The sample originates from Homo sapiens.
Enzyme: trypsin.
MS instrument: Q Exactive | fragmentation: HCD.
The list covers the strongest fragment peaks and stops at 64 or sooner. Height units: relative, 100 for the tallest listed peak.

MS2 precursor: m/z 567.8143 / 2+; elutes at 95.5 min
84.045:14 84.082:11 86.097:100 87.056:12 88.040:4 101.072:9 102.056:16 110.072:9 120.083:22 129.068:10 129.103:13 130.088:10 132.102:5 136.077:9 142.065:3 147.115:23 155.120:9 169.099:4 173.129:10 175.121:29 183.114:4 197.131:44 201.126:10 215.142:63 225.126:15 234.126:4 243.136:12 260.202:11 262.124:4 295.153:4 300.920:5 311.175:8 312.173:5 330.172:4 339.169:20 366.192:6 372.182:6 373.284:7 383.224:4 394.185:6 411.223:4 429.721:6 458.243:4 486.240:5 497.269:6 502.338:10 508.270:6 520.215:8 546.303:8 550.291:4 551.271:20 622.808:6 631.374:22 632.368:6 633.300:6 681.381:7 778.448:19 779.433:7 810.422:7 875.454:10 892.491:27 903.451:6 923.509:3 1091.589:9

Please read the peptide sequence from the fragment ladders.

Precursor: m/z 567.8143; charge: 2+; neutral mass: 1133.614 Da.

Starting from water plus a proton (19.018), the y series reads from the C-terminus:
y1 147.115: +128.097 = K
y2 260.202: +113.087 = L/I
y3 373.284: +113.082 = L/I
y4 502.338: +129.054 = E
y5 631.374: +129.036 = E
y6 778.448: +147.074 = F
y7 892.491: +114.043 = N
How far from the last y ion to MH+? 242.13 = perhaps E + L/I, or K + N (order unknown)

From a start of one proton (1.007), the b ions read from the N-terminal end:
b2 243.136: +242.129 = perhaps E + L/I, or K + N (order unknown)
b 633.300: +390.164 = an unassigned stretch

Result: [gap 242.129]NFEELLK, incomplete where a mass is shown. Mass does not tell L from I, so L stands for either.

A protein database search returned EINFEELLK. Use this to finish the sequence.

The gap of 242.129 is EI, calculated 242.127.
Whole peptide: calculated 1133.597 Da, measured 1133.614.

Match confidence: 0.99
Annotated peaks:
Imm-E-H2O 84.045
Imm-K-NH3 84.082
Imm-L/I 86.097
Imm-N 87.056
a(1) 102.056
Imm-F 120.083
y(1)-H2O 129.103
y(1)-NH3 130.088
y(1) 147.115
a(2) 215.142
b(2)-H2O 225.126
int. NF-CO 234.126
b(2) 243.136
y(2) 260.202
int. NF 262.124
b(3)-H2O 339.169
int. EEL 372.182
y(3) 373.284
b(4)-H2O 486.240
y(4) 502.338
int. NFEE 520.215
y(5) 631.374
b(5) 633.300
y(6) 778.448
y(7)-NH3 875.454
y(7) 892.491